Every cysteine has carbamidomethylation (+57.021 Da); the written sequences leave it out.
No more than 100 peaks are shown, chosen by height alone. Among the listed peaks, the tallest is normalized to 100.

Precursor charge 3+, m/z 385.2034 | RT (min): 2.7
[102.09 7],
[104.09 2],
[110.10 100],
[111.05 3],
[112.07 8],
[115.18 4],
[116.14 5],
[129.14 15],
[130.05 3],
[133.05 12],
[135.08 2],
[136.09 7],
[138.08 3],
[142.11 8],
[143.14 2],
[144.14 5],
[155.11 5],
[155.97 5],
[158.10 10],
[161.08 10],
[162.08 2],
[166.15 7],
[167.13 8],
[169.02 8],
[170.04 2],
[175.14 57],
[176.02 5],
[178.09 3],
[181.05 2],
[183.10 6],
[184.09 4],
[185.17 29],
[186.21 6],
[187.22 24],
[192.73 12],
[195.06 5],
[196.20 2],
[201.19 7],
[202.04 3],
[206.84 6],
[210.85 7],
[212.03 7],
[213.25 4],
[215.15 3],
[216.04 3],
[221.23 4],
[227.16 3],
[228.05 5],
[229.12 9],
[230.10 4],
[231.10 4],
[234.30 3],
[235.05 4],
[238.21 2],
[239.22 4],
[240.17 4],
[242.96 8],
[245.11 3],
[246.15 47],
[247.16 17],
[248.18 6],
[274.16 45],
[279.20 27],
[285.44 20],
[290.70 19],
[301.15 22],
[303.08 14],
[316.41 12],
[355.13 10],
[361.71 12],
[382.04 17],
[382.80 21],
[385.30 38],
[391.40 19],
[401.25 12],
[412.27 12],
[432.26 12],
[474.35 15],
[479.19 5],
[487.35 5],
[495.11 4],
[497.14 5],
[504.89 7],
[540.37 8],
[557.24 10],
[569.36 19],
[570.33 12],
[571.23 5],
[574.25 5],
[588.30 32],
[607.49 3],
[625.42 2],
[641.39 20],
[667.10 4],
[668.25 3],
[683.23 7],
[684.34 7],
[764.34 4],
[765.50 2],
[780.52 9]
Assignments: 158.10 y1-NH3; 175.14 y1; 229.12 a2; 303.08 y2; 382.80 b7++; 487.35 y4; 764.34 b7; 765.50 b7 isotope
First choice: QQLEAPPSQR
ID confidence: 0.65
Other candidates: VSRGGQHWAR (confidence 0.15)
Different peptides fit this precursor.
Precursor neutral mass: 1152.588 Da

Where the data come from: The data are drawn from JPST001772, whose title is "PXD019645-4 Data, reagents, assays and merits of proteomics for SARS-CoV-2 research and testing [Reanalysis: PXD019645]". The proteins underwent trypsin digestion. For these measurements the instrument was Orbitrap Fusion Lumos. Fragment tolerance: 0.5 m/z.